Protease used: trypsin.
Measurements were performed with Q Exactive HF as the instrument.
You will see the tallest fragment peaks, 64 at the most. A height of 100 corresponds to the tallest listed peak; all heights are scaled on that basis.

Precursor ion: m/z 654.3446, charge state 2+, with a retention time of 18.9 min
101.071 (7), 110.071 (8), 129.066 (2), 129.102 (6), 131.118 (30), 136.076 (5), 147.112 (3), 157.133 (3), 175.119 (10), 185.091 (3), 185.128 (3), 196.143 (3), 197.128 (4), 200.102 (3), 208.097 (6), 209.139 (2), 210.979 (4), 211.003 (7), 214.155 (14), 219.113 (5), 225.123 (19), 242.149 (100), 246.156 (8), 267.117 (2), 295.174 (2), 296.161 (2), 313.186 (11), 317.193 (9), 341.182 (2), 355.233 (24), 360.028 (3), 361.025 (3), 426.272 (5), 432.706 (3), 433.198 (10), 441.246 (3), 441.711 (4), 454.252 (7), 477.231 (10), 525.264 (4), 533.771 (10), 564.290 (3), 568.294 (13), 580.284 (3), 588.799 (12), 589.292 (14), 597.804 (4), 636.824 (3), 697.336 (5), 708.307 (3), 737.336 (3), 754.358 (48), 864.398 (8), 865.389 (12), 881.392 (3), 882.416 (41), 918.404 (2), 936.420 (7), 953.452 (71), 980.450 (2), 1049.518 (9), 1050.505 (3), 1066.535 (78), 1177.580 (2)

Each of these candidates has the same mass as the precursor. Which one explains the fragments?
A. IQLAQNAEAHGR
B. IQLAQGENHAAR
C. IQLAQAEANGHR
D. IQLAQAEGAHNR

Answer: B

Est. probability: 99%
Fragment matches: 175.119 [y1], 246.156 [y2], 317.193 [y3], 454.252 [y4], 568.294 [y5], 697.336 [y6], 754.358 [y7], 882.416 [y8], 441.711 [y8^2+], 953.452 [y9], 477.231 [y9^2+], 1066.535 [y10], 533.771 [y10^2+], 597.804 [y11^2+], 242.149 [b2], 355.233 [b3], 426.272 [b4], 737.336 [y7-NH3], 864.398 [y8-H2O], 865.389 [y8-NH3], 432.706 [y8-H2O^2+], 433.198 [y8-NH3^2+], 936.420 [y9-NH3], 1049.518 [y10-NH3], 525.264 [y10-NH3^2+], 588.799 [y11-H2O^2+], 589.292 [y11-NH3^2+], 225.123 [b2-NH3], 214.155 [a2], 157.133 [int. LA-CO], 185.128 [int. LA], 200.102 [int. AQ], 313.186 [int. QLA], 441.246 [int. QLAQ], 101.071 [immonium Q], 110.071 [immonium H]